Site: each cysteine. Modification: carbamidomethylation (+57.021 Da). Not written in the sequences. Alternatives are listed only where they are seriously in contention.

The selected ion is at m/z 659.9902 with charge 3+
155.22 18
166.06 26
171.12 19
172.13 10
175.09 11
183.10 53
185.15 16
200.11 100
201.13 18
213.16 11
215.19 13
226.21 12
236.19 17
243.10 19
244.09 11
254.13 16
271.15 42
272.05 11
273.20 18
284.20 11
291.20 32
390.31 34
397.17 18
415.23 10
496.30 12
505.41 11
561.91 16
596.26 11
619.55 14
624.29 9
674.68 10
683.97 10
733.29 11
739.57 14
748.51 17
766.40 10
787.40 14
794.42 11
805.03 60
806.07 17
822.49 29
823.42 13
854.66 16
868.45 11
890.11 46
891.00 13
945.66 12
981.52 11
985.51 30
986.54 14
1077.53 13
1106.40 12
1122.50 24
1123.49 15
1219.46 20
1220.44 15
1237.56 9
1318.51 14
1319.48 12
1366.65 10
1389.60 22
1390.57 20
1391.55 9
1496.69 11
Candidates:
* AQAVLEEDHYGMEDVK[+8.0142]K[+8.0142], 99%
Formula: C72[13C]12H132N18[15N]4O30S | Theoretical neutral mass: 1976.9484 Da | Precursor error: +0.2 ppm | Matched intensity: 56% | From protein: Lon protease homolog, mitochondrial (LONP1, P36776) | Location: 483-499
Peak annotations: 155.22 -> y1; 291.20 -> y2; 390.31 -> y3; 505.41 -> y4; 822.49 -> y7; 985.51 -> y8; 1122.50 -> y9; 561.91 -> y9++; 1237.56 -> y10; 619.55 -> y10++; 1366.65 -> y11; 683.97 -> y11++; 748.51 -> y12++; 805.03 -> y13++; 854.66 -> y14++; 890.11 -> y15++; 200.11 -> b2; 271.15 -> b3; 273.20 -> y2-H2O; 183.10 -> b2-NH3; 254.13 -> b3-NH3; 243.10 -> a3; 823.42 -> y7 M+1; 986.54 -> y8 M+1; 1123.49 -> y9 M+1

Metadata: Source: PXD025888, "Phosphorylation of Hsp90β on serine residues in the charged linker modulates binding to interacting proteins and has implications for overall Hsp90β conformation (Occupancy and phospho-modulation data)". Biological source: Homo sapiens. The measurements were made on Orbitrap Fusion. Expect fragment mass errors of up to 0.5 m/z.